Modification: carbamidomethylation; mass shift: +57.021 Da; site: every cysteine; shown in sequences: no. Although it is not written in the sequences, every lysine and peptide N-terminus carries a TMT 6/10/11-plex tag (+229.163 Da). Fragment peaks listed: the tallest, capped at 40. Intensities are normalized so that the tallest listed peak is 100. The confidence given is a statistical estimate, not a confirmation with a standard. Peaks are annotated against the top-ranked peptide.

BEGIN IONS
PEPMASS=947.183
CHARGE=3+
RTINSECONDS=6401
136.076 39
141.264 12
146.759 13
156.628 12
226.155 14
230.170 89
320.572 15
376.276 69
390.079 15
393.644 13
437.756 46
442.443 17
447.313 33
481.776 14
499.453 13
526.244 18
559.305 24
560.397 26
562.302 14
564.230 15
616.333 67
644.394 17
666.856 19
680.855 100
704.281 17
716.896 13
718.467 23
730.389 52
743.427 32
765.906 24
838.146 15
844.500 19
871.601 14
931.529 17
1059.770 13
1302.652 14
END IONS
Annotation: 376.276: y1 +K, 447.313: y2 +A, 560.397: y3 +L, 718.467: y5 +SA, 437.756: b4^2, 616.333: b7^2 +LED, 680.855: b8^2 +E, 730.389: b9^2 +V, 765.906: b10^2 +A, 136.076: Imm-Y, 230.170: intact tag
Leading candidate: GKDDLEDEVALEEGYSALAK
Assignment confidence: fairly confident
PTMs: only the fixed ones; Molecular formula: C116[13C]12H206N25[15N]3O43; Theoretical neutral mass: 2838.5107 Da; Species: Mus musculus; Residues the ladder does not order: G1-D4, L5-D7, L11-Y15, S16-A17

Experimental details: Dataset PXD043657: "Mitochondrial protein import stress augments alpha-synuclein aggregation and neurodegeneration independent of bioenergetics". The sample analysed here came from Mus musculus. Sample conditions: material: spinal cord, Triton X-100 insoluble fraction; extract: 0.5% Triton X-100 insoluble fraction. Enzymatic digestion was performed using trypsin. Recorded on Orbitrap Fusion Lumos.